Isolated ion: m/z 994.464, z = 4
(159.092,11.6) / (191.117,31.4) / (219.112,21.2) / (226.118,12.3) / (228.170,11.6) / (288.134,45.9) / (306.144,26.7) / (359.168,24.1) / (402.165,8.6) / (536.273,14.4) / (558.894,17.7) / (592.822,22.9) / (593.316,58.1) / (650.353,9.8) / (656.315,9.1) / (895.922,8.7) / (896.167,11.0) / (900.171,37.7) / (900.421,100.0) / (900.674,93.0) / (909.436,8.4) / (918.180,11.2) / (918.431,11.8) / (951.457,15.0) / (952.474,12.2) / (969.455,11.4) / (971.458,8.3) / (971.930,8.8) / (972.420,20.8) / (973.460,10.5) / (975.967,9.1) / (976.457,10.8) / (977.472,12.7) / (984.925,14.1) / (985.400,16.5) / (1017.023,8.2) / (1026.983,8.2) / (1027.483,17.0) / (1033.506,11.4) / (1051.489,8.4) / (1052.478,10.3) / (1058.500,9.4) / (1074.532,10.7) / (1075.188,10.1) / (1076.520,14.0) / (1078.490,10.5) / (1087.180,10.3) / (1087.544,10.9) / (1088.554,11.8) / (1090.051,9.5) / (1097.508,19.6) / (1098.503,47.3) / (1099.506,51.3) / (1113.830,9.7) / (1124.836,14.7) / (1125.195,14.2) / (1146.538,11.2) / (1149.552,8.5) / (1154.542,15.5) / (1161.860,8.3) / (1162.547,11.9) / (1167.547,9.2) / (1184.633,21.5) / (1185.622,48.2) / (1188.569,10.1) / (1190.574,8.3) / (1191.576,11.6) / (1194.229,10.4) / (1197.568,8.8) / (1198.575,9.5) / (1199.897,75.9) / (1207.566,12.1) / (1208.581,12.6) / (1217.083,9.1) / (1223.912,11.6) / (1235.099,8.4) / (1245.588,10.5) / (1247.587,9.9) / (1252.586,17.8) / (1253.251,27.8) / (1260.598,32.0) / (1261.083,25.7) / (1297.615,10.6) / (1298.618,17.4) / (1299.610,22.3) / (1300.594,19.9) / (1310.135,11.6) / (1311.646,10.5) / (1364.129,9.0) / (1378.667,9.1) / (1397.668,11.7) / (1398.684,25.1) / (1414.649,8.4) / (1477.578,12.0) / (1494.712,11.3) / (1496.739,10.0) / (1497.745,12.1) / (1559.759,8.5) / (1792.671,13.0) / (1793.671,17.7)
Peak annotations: y20^2+ (1188.57), y21^2+ (1217.08), y22^2+ (1260.60), y23^2+ (1310.14), y24^2+ (1378.67), y31^3+ (1167.55), y32^3+ (1199.90), y34^3+ (1252.59), y35^4+ (976.46), b2 (219.11), b3 (306.14), y21-NH3^2+ (1208.58), b3-H2O (288.13), b4-H2O (359.17), a2 (191.12), immonium W (159.09)
Possible identities:
- AFSAPQNSESQAHVSGGGDDSSRPTVWYHETLEWLK picked at isotope +1 0.85
Calculated monoisotopic mass: 3972.8303 Da | Explained intensity: 20% | Protein match: DNA mismatch repair protein Msh6 (MSH6, P52701) | Location: 339-374 | Organism: Homo sapiens

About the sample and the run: Sample organism: Homo sapiens. The sample: strain: NB4; material: cells; medium: RPMI-1640; method: label-free nanoLC-MS/MS, Q Exactive, Top10 HCD. Peptides were generated by digestion with trypsin. Peptide fragmentation: HCD.